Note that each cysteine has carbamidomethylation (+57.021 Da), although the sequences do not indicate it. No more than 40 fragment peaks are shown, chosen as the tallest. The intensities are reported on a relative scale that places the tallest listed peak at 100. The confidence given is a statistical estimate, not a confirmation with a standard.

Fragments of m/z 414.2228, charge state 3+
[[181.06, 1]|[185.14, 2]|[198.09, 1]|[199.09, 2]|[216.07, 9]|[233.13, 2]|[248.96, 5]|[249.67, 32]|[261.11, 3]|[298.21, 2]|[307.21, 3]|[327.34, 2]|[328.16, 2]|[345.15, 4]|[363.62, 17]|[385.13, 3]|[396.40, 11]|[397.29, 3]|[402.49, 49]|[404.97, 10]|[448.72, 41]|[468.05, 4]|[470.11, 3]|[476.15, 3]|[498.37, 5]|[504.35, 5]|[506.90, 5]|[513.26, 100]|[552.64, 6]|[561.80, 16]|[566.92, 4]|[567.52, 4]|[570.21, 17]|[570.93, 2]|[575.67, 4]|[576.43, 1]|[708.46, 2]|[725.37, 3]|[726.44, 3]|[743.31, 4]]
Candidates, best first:
  TNEGLLDFR(+10)R(+10) (99%)
PTMs: a heavy SILAC label on R9 and a heavy SILAC label on R10; Precursor mass error: -0.7 ppm; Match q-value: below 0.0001; Protein's organism: Staphylococcus aureus; Precursor neutral mass: 1239.647 Da
Peak assignments:
[[181.06, 1] [unassigned]|[185.14, 2] [y1]|[198.09, 1] [unassigned]|[199.09, 2] [b2-NH3]|[216.07, 9] [b2]|[233.13, 2] [unassigned]|[248.96, 5] [unassigned]|[249.67, 32] [unassigned]|[261.11, 3] [unassigned]|[298.21, 2] [unassigned]|[307.21, 3] [y4 2+]|[327.34, 2] [unassigned]|[328.16, 2] [b3-NH3]|[345.15, 4] [b3]|[363.62, 17] [y5 2+ or b7-H2O 2+]|[385.13, 3] [b4-NH3]|[396.40, 11] [unassigned]|[397.29, 3] [unassigned]|[402.49, 49] [unassigned]|[404.97, 10] [unassigned]|[448.72, 41] [y7 2+]|[468.05, 4] [unassigned]|[470.11, 3] [unassigned]|[476.15, 3] [unassigned]|[498.37, 5] [y3]|[504.35, 5] [unassigned]|[506.90, 5] [unassigned]|[513.26, 100] [y8 2+]|[552.64, 6] [unassigned]|[561.80, 16] [y9-NH3 2+ or y9-H2O 2+]|[566.92, 4] [unassigned]|[567.52, 4] [unassigned]|[570.21, 17] [y9 2+]|[570.93, 2] [unassigned]|[575.67, 4] [unassigned]|[576.43, 1] [unassigned]|[708.46, 2] [y5-H2O]|[725.37, 3] [b7-H2O]|[726.44, 3] [y5]|[743.31, 4] [b7]]

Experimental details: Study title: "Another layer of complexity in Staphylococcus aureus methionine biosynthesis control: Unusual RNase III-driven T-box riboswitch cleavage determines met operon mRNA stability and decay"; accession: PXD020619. The sample analysed here came from Staphylococcus aureus subsp. aureus str. Newman. The study examines how a T-box riboswitch and RNase III/RNase J-mediated RNA decay control the methionine biosynthesis operon metICFE-mdh in Staphylococcus aureus. For proteomics, bacteria grown in chemically defined medium without methionine were given methionine and sampled over time, both for label-free protein quantification and for protein half-life determination by a SILAC-style heavy/light arginine and lysine medium switch. Proteins were digested with trypsin. Fragment m/z values are accurate only to about 0.5.